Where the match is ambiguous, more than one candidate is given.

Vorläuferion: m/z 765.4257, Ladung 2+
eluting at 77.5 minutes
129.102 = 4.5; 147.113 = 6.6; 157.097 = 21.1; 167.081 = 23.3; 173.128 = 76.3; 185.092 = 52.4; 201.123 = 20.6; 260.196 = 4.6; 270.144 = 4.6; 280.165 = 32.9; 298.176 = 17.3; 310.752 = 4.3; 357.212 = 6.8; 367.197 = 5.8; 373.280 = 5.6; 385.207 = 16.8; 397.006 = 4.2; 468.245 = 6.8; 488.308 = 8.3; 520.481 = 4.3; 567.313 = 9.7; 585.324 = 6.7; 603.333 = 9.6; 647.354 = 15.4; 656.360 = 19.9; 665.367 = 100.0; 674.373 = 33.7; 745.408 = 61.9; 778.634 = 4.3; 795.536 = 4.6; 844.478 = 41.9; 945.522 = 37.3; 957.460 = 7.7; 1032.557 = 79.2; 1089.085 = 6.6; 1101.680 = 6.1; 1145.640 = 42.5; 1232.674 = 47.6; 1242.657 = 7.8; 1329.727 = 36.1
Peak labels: 147.113: y1; 260.196: y2; 373.280: y3; 488.308: y4; 603.333: y5; 674.373: y6; 745.408: y7; 844.478: y8; 945.522: y9; 1032.557: y10; 1145.640: y11; 1232.674: y12; 1329.727: y13; 665.367: y13^2+; 201.123: b2; 298.176: b3; 385.207: b4; 585.324: b6; 129.102: y1-H2O; 656.360: y6-H2O; 280.165: b3-H2O; 367.197: b4-H2O; 567.313: b6-H2O; 173.128: a2; 357.212: a4; 157.097: int(PS-CO); 167.081: int(PS-H2O); 185.092: int(PS)
Match: TVPSLSTVAADDLLK - 99%
Mods: none
Calculated mass: 1528.8348 Da
Share of listed intensity explained: 92%
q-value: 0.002
From protein: DUF2202 domain-containing protein (THSYN_18780, A0A2K8UB33)
Location: 36-50
Organism: Candidatus Thiodictyon
Peptide ends: one end was not made by the enzyme
Order taken from the database: T1-V2

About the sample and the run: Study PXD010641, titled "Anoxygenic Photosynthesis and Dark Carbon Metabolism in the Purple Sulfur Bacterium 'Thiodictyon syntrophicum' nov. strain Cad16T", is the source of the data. Material from Candidatus Thiodictyon syntrophicum str. Cad16 was analysed. Purple sulfur bacterium str. Cad16T cultures were incubated in dialysis bags in the Lake Cadagno chemocline for three months. Samples were taken during day (light) and night (dark) to compare the proteome by label-free quantitative proteomics. Conditions of this sample: strain: Cad16T; genome: GCA_002813775.1; material: cells from in situ dialysis bag culture; medium: autotrophic Pfennig's medium II; setting: Lake Cadagno chemocline, in situ. Proteolysis was carried out with trypsin. Setup: Q Exactive, HCD.